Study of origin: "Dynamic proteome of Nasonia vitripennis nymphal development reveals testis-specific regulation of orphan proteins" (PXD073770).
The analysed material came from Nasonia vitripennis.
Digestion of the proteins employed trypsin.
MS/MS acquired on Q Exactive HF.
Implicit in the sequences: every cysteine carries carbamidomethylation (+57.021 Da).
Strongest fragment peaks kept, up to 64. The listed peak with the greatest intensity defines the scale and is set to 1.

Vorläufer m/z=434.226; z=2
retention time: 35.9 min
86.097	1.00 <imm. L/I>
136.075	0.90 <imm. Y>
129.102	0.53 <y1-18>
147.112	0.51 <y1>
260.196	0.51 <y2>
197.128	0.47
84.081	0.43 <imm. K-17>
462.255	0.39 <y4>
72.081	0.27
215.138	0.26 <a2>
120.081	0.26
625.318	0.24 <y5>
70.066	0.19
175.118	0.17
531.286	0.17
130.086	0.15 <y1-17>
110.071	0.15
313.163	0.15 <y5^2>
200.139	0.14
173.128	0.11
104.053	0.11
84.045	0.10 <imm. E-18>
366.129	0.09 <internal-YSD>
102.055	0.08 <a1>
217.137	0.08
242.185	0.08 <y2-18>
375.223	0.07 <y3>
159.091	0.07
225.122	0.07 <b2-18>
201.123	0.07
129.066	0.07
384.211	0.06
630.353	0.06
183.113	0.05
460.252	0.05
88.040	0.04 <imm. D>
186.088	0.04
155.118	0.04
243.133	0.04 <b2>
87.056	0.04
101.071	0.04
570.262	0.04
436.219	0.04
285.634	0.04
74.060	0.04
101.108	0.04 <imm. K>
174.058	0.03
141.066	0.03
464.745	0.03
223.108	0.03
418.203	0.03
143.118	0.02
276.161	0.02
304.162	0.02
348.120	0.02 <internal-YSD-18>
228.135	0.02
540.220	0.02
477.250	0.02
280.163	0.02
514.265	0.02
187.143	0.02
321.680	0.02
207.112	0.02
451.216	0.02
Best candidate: ELYSDLK
Estimated confidence: secure
Competing matches: none in contention
PTMs: none
Chemical formula: C39H62N8O14
Theoretical neutral mass: 866.4385 Da
Cleavages seen: 5 of 6
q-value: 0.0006
Organism: Nasonia vitripennis